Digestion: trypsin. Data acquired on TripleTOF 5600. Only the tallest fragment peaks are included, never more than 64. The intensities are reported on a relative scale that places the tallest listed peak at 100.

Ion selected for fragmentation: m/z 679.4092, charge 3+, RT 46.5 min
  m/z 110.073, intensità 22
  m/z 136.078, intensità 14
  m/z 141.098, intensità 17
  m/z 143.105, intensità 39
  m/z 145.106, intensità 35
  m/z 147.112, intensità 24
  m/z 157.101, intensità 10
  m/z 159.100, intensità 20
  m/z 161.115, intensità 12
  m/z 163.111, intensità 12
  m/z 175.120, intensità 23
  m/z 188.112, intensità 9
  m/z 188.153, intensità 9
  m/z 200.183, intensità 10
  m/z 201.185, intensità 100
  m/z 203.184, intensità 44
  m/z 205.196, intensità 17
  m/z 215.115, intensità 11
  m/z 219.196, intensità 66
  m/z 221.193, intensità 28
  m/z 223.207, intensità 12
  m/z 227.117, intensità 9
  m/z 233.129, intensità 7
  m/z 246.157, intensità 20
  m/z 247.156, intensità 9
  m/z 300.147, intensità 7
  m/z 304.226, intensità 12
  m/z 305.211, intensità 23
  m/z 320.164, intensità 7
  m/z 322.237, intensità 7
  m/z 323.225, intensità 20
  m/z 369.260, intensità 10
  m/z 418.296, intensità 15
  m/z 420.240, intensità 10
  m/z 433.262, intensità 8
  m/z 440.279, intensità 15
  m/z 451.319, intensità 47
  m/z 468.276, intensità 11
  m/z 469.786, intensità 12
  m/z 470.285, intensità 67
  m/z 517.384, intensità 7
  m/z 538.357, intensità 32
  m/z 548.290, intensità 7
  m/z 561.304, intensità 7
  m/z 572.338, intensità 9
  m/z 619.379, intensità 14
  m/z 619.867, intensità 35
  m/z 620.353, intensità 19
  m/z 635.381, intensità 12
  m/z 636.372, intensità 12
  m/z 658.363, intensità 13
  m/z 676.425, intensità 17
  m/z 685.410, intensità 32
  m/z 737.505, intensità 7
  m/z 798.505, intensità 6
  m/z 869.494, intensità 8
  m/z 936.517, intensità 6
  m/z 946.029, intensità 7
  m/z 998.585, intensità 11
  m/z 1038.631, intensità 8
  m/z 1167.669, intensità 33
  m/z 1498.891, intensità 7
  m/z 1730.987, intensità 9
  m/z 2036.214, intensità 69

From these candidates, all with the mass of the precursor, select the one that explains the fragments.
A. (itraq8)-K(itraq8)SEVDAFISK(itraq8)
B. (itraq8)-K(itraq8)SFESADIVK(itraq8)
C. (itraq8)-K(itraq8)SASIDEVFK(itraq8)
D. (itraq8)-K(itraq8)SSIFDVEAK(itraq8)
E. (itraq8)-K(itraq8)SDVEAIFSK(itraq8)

E
Matched b and y fragment ions: 8 for A, 3 for B, 3 for C, 3 for D and 12 for E.

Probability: 0.99
Annotation: {"precursor": 2036.214, "b3 2+": 470.285, "y1": 451.319, "b6 2+": 619.867, "b5": 1167.669, "y2": 538.357, "y3": 685.410, "whole tag": 305.211, "y6": 998.585, "b1 2+": 369.260, "b4": 1038.631, "b1": 737.505, "b8": 1498.891, "y4": 798.505}